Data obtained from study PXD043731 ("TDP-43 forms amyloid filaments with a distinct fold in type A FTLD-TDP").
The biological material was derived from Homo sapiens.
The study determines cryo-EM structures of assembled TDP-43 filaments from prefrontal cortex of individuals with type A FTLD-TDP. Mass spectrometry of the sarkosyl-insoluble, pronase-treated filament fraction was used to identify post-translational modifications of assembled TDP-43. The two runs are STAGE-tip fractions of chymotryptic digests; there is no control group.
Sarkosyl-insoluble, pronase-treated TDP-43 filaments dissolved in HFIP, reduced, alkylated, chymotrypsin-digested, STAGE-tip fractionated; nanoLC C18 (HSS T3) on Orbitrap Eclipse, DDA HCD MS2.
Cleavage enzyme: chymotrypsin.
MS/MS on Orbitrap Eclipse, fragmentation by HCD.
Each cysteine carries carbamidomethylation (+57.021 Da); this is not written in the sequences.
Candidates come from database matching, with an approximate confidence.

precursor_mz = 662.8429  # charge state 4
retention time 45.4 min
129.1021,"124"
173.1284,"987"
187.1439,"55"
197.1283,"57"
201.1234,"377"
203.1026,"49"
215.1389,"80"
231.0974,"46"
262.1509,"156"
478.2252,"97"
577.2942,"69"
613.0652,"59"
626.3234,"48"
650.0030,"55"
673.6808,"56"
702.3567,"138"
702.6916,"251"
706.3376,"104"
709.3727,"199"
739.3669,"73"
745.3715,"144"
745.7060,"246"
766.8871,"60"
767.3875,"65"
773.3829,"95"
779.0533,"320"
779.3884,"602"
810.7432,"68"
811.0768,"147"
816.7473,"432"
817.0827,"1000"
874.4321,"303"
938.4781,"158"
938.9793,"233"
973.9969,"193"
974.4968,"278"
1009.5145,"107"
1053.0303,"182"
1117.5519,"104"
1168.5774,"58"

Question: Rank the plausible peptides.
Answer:
1. TVLTESAAKNTDAVRAAKDEVSESR | 99%

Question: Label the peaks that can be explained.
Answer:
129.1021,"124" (unassigned)
173.1284,"987" (a2)
187.1439,"55" (internal LT-CO)
197.1283,"57" (internal LT-H2O)
201.1234,"377" (b2)
203.1026,"49" (internal TE-CO)
215.1389,"80" (internal LT)
231.0974,"46" (internal TE)
262.1509,"156" (y2)
478.2252,"97" (y4)
577.2942,"69" (y5)
613.0652,"59" (unassigned)
626.3234,"48" (unassigned)
650.0030,"55" (unassigned)
673.6808,"56" (unassigned)
702.3567,"138" (unassigned)
702.6916,"251" (unassigned)
706.3376,"104" (y6)
709.3727,"199" (y13²⁺)
739.3669,"73" (unassigned)
745.3715,"144" (y21³⁺)
745.7060,"246" (y21³⁺+i)
766.8871,"60" (y14²⁺)
767.3875,"65" (y14²⁺+i)
773.3829,"95" (unassigned)
779.0533,"320" (y22³⁺)
779.3884,"602" (y22³⁺+i)
810.7432,"68" (unassigned)
811.0768,"147" (unassigned)
816.7473,"432" (y23³⁺)
817.0827,"1000" (y23³⁺+i)
874.4321,"303" (y16²⁺)
938.4781,"158" (y17²⁺)
938.9793,"233" (y17²⁺+i)
973.9969,"193" (y18²⁺)
974.4968,"278" (y18²⁺+i)
1009.5145,"107" (y19²⁺)
1053.0303,"182" (y20²⁺)
1117.5519,"104" (y21²⁺)
1168.5774,"58" (unassigned)